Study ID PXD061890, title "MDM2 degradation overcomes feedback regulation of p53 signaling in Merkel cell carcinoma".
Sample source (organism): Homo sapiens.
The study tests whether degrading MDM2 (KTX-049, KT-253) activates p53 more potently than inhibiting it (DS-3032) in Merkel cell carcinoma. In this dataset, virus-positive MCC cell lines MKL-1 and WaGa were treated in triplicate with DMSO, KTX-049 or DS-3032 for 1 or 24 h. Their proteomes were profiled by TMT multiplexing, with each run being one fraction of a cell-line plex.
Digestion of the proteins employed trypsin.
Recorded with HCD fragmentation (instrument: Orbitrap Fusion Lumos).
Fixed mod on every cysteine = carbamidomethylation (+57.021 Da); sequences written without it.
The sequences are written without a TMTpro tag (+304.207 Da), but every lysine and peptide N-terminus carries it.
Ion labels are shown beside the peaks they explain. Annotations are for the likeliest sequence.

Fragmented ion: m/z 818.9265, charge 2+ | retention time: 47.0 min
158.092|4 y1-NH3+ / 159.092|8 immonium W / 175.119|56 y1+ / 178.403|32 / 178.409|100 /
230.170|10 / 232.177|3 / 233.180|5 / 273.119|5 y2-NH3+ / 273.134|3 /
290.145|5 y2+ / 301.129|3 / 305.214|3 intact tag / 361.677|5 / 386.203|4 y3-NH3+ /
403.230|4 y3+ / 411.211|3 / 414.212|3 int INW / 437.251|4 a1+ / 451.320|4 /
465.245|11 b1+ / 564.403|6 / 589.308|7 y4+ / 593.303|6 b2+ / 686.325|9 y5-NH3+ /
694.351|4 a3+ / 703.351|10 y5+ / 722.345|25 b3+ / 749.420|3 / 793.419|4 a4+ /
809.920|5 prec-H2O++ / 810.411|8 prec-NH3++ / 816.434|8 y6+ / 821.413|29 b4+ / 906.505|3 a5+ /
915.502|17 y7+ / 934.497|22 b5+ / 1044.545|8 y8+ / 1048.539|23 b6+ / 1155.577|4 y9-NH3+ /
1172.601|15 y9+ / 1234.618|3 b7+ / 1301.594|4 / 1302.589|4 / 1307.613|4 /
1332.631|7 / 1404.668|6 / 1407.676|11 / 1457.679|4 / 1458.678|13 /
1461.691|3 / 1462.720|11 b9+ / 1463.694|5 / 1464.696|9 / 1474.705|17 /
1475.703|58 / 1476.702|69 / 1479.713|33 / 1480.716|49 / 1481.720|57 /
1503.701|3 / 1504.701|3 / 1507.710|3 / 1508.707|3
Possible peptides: {"CQEVINWLDR": "99%"}
PTMs: only the fixed ones; Elemental formula: C65[13C]7H114N18[15N]2O21S; Calculated monoisotopic mass: 1635.8364 Da; Precursor mass error: +1.3 ppm; Explained intensity: 38%; Bonds covered: 9 of 9; Species: Homo sapiens; Order not fixed by the main ion series: none